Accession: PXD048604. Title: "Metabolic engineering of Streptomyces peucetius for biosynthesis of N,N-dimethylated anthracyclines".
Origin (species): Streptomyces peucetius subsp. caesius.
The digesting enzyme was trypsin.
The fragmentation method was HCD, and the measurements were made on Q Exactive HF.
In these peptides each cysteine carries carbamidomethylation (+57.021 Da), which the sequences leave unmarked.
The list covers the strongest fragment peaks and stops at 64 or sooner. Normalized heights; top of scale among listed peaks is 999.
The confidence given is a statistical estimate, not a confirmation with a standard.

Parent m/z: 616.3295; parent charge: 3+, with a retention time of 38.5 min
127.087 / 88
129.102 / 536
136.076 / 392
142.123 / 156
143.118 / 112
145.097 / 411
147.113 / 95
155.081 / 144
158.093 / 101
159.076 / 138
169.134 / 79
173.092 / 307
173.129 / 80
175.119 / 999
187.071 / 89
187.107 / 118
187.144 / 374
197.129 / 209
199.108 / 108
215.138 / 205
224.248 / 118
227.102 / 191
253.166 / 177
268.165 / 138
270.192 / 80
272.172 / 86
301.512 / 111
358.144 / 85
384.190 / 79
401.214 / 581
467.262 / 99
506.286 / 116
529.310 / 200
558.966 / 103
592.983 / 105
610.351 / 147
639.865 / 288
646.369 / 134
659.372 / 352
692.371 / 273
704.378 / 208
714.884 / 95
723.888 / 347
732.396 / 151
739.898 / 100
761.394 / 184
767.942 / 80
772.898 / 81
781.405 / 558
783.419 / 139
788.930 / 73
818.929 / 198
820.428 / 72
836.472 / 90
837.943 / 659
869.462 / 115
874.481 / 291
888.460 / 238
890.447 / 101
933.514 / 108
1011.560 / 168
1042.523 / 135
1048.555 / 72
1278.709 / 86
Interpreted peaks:
y1 +R	175.119
y3 +PE	401.214
y4 +K	529.310
y5 +Y	692.371
y8 +AGL	933.514
y8(2+)	467.262
y9 +D	1048.555
y11(2+) +IR	659.372
y13(2+) +DE	781.405
y14(2+) +L	837.943
y14(3+)	558.966
y15(2+) +T	888.460
b2 +AT	173.092
b10	1042.523
b13(2+) +LYK	723.888
y1-NH3	158.093
y3-NH3	384.190
y13-NH3(2+)	772.898
b2-H2O	155.081
b3-H2O	268.165
b13-H2O(2+)	714.884
a2	145.097
internal DA-CO	159.076
internal DA	187.071
internal TL-CO	187.144
internal TL-H2O	197.129
internal PE-CO	199.108
internal TL	215.138
internal PE	227.102
internal IR	270.192
Y immonium	136.076
Possible sequences:
  ATLDEIRDAGLYKPER, 70%
  ATIDEIRDAGLYKPER, 30%
The I/L forms fit the peaks equally well.